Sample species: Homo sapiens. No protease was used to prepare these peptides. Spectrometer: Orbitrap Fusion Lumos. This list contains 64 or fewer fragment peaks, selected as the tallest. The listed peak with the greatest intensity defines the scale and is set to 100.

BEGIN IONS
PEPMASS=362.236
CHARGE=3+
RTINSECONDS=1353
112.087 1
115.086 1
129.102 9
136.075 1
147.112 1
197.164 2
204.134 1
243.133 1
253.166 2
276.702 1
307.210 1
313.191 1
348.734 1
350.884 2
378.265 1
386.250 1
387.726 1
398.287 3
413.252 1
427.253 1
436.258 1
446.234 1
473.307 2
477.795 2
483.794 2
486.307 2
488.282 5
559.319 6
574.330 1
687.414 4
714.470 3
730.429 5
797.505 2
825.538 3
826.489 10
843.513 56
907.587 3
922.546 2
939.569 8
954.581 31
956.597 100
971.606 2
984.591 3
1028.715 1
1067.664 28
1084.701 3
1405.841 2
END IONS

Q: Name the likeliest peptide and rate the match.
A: KIRKAAREL
Confidence: 0.99

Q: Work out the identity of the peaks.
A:
y4 488.282
y5 +A 559.319
y6 +K 687.414
y7 +R 843.513
y8 +I 956.597
b3 +KIR 398.287
y2-H2O 243.133
y7-NH3 826.489
y7-H2O²⁺ 413.252
y8-NH3 939.569
immonium R-NH3 112.087

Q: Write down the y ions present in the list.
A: y4, y5, y6, y7 and y8.

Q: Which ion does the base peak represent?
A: The m/z 956.597 peak is y8, meaning the last 8 residues (IRKAAREL), charge 1+.